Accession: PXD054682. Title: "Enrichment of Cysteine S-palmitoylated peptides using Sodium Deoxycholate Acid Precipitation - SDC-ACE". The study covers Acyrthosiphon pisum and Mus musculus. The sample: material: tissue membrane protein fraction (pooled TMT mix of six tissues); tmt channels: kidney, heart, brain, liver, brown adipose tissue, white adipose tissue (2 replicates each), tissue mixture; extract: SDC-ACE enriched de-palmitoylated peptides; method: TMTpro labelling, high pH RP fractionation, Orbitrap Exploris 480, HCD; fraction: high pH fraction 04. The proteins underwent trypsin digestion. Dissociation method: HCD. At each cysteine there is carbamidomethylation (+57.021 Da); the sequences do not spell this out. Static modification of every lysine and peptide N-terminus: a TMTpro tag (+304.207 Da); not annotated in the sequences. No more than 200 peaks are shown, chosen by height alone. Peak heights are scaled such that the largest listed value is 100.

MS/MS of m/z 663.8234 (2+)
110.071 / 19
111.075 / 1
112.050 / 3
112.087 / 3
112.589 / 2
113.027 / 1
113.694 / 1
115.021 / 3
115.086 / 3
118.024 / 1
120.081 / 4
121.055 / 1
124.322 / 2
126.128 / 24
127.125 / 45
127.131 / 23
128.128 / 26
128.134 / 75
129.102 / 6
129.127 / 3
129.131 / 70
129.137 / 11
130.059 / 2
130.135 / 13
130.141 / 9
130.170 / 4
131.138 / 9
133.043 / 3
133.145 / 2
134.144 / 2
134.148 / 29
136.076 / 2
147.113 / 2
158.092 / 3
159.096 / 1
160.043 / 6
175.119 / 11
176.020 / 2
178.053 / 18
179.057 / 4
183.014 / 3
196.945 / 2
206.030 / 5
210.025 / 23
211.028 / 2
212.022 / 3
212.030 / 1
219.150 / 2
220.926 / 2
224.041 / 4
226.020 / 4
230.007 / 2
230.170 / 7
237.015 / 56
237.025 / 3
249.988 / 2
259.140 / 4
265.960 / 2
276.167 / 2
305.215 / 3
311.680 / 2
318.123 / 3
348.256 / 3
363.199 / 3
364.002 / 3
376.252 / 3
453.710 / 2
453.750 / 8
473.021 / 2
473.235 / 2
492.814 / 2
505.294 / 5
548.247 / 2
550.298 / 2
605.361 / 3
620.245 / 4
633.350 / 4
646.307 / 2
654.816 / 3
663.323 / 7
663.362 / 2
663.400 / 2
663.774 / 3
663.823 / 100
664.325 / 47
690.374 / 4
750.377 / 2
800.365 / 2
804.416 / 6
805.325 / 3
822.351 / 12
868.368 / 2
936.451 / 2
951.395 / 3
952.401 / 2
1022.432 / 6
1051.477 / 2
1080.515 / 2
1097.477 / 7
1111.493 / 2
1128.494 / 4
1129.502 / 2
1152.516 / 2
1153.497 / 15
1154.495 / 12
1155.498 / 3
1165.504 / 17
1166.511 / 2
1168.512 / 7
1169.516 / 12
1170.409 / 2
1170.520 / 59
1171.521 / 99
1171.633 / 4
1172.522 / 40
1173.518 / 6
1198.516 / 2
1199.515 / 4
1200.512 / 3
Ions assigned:
175.119 → y(1)
276.167 → y(2)
363.199 → y(3)
822.351 → y(7)
951.395 → y(8)
376.252 → b(1)
505.294 → b(2)
633.350 → b(3)
690.374 → b(4)
804.416 → b(5)
1051.477 → b(7)
158.092 → y(1)-NH3
259.140 → y(2)-NH3
620.245 → y(5)-NH3
805.325 → y(7)-NH3
348.256 → a(1)
605.361 → a(3)
654.816 → prec-H2O++
663.823 → prec++
112.087 → Imm-R-NH3
133.043 → Imm-C(cam)
305.215 → cleaved tag
126.128 → reporter ion
127.125 → reporter ion
127.131 → reporter ion
128.128 → reporter ion
128.134 → reporter ion
129.127 → reporter ion
129.131 → reporter ion
129.137 → reporter ion
130.135 → reporter ion
130.141 → reporter ion
131.138 → reporter ion
133.145 → reporter ion
134.144 → reporter ion
134.148 → reporter ion
664.325 → prec++ isotope
952.401 → y(8) isotope
Possible identities: {"AEQGNCSTR": "very likely, 90%"}
Modified residues: only the fixed ones
Intensity explained: 50%
Bond coverage: 8 of 8
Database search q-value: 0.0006
Taxon: Mus musculus
Observed mass: 1325.632 Da